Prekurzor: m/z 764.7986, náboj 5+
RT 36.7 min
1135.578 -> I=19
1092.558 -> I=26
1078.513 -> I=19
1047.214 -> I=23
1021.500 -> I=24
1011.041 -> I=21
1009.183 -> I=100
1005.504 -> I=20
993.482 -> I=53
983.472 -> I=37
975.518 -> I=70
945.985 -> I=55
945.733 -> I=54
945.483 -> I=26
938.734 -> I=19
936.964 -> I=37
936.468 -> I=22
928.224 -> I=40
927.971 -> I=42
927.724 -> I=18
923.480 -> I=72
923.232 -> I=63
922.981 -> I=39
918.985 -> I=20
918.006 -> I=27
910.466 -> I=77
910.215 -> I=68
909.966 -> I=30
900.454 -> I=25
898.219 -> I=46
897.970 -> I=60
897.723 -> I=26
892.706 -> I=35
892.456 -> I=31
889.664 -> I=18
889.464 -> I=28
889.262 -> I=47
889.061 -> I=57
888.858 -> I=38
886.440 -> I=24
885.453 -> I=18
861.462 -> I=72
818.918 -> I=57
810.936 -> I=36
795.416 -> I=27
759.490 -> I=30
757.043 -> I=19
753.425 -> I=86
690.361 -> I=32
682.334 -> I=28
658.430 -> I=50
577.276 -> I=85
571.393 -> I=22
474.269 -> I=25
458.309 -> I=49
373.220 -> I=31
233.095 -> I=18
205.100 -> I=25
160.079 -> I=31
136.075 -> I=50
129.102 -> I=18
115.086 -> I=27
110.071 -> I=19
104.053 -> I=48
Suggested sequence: MTAIQHIPERTPFNYADLTDYREGQITSLALVR, 99%
PTMs: none
Monoisotopic mass: 3818.9414 Da
Cleavages seen: 14 of 32
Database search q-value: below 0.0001
Organism: Akkermansia muciniphila
Precursor neutral mass: 3818.957 Da
Residues the ladder does not order: M1-T2, A3-H6, P8-N14, Y21-Q25, I26-T27, A30-R33
Identified fragments: 1009.183 [y26 3+], 753.425 [y13 2+], 861.462 [y15 2+], 975.518 [y17 2+], 818.918 [b14 2+], 993.482 [b17 2+], 658.430 [y6], 136.075 [immonium Y], 458.309 [y4], 104.053 [immonium M], 983.472 [b25 3+], 810.936 [y14 2+], 682.334 [b6], 795.416 [b7], 918.006 [y16 2+], 1092.558 [y19 2+], 900.454 [b15 2+], 205.100 [a2], 571.393 [y5], 1011.041 [y18 2+], 110.071 [immonium H], 233.095 [b2]

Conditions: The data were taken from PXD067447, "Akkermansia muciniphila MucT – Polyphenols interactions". Organism of origin: Akkermansia muciniphila ATCC BAA-835. Cleaved with trypsin. Instrument: Orbitrap Exploris 480, HCD.